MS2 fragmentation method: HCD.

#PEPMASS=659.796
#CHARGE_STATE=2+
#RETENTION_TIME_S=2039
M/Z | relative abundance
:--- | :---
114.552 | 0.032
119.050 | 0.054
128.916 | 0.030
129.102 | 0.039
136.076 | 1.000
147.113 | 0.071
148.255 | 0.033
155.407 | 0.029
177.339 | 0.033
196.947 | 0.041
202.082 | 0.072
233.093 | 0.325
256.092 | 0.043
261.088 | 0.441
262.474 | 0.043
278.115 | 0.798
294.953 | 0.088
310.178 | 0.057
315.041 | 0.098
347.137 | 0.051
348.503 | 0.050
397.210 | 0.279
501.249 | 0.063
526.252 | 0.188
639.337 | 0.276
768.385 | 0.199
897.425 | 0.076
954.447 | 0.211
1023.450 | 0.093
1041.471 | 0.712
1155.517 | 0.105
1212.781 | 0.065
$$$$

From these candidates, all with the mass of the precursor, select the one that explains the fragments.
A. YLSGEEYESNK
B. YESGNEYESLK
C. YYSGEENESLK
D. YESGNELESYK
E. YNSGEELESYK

Answer: E, YNSGEELESYK. The matched b and y ions number 2 for A, 4 for B, 2 for C, 7 for D and 11 for E.

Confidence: 0.99
Fragment assignments:
y1-H2O 129.102
immonium Y 136.076
y1 147.113
NS internal 202.082
b2-NH3 261.088
b2 278.115
y2 310.178
b3-H2O 347.137
y3 397.210
y4 526.252
y5 639.337
y6 768.385
y7 897.425
y8 954.447
y9 1041.471
y10 1155.517